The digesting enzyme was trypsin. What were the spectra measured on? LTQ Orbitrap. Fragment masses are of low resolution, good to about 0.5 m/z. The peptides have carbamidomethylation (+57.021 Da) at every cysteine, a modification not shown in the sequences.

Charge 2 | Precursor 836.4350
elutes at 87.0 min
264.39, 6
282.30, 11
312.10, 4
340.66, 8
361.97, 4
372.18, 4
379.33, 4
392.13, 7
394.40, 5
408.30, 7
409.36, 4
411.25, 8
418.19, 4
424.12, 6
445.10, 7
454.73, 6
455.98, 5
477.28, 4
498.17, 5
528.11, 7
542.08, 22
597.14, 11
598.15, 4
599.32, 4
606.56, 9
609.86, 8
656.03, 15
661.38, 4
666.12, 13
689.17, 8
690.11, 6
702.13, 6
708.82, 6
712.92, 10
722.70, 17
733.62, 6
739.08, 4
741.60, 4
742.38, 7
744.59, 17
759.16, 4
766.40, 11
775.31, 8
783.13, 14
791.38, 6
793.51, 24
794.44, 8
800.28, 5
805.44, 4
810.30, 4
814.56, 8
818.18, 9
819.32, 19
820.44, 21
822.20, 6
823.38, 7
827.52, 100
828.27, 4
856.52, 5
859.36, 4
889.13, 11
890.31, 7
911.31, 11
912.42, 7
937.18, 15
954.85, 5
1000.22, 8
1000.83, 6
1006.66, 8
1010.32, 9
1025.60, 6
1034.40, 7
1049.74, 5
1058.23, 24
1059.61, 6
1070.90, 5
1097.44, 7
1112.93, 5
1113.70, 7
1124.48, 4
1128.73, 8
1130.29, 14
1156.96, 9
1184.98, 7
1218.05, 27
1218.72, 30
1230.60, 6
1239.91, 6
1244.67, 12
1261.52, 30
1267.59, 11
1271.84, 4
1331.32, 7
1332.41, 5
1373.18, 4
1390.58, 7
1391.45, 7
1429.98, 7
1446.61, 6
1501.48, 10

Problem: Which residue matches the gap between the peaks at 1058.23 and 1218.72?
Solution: The spacing comes out at 160.49. That corresponds to cysteine (C) with carbamidomethylation, residue mass 160.03.

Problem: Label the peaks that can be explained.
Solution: 282.30 [y2 +EK(+6)] | 411.25 [y3 +E] | 542.08 [y4 +M] | 783.13 [y6 +QL] | 911.31 [y7 +Q] | 1058.23 [y8 +F] | 1218.72 [y9 +C] | 666.12 [y10++ +L] | 722.70 [y11++ +L] | 889.13 [b7] | 1130.29 [b9 +QL] | 1261.52 [b10 +M] | 1390.58 [b11 +E] | 597.14 [b5-NH3] | 1000.22 [b8-NH3] | 1501.48 [b12-H2O] | 827.52 [prec-H2O++] | 598.15 [b5-NH3 M+1] | 890.31 [b7 M+1] | 912.42 [y7 M+1] | 1391.45 [b11 M+1]

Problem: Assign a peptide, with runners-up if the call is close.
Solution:
#1 QVLLCFQQLMEEK(+6) - 99%